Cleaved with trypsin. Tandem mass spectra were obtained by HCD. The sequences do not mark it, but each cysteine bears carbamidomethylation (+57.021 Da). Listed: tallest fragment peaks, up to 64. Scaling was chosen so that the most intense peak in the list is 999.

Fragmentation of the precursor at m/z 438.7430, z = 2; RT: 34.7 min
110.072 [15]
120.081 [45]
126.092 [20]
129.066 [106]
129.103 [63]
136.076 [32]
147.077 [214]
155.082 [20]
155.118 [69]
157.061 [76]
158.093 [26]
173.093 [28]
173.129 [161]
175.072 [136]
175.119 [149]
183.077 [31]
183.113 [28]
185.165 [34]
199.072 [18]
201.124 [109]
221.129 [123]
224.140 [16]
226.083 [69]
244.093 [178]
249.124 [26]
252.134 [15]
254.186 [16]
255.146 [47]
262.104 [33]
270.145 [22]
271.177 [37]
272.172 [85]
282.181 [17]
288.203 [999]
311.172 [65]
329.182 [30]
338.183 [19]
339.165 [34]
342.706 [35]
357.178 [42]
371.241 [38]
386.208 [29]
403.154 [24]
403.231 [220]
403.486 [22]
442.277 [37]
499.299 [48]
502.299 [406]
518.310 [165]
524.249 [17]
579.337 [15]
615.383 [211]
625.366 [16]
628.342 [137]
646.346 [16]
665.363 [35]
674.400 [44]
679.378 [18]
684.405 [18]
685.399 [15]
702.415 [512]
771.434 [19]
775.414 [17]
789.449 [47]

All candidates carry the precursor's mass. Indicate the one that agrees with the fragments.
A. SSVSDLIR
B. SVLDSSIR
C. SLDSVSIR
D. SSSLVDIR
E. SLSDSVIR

Selected: D, SSSLVDIR. The b and y ions that match come to 5 for A, 3 for B, 4 for C, 9 for D and 4 for E.

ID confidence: very strong
Fragment matches: {"y(1)": 175.119, "y(2)": 288.203, "y(3)": 403.231, "y(4)": 502.299, "y(5)": 615.383, "y(6)": 702.415, "y(7)": 789.449, "b(2)": 175.072, "b(3)": 262.104, "y(1)-NH3": 158.093, "y(2)-NH3": 271.177, "y(3)-NH3": 386.208, "y(6)-H2O": 684.405, "y(6)-H2O(2+)": 342.706, "y(7)-H2O": 771.434, "b(2)-H2O": 157.061, "b(3)-H2O": 244.093, "b(4)-H2O": 357.178, "a(2)": 147.077, "int(SL-CO)": 173.129, "int(SL-H2O)": 183.113, "int(SL)": 201.124}